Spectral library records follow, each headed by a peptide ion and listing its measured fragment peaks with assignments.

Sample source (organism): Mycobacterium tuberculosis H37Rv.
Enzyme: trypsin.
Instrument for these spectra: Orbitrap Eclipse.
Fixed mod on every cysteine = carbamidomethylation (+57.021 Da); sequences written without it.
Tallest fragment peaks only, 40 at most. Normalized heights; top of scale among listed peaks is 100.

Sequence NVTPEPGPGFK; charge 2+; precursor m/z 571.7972
127.087(3.9) int PG-CO
143.118(4.5)
155.082(5.6) int PG
169.098(3.5)
171.113(5.6) int TP-CO
186.124(34.8) a(2)+
187.108(4.7)
197.092(3.5) b(2)-NH3+
197.129(3.5)
199.108(3.7) int TP
205.119(6.5)
214.119(18.0) b(2)+
242.114(8.7)
242.150(17.8)
313.188(18.7)
315.167(11.0) b(3)+
327.240(10.2)
330.191(4.1)
341.183(12.1)
355.235(5.5)
357.179(5.9)
359.194(100.0)
381.250(4.0)
398.277(8.6)
414.717(6.3) y(8)++
426.272(7.9)
448.257(5.2) y(4)+
456.233(5.8) y(9)-H2O++
465.242(5.8) y(9)++
505.278(3.4) y(5)+
602.331(46.0) y(6)+
687.380(24.1)
713.363(3.7) y(7)-H2O+
714.425(5.4)
731.372(4.5) y(7)+
785.463(4.1)
786.451(5.1)
828.426(39.7) y(8)+
929.473(29.5) y(9)+
972.510(5.4)
Confidence: 0.99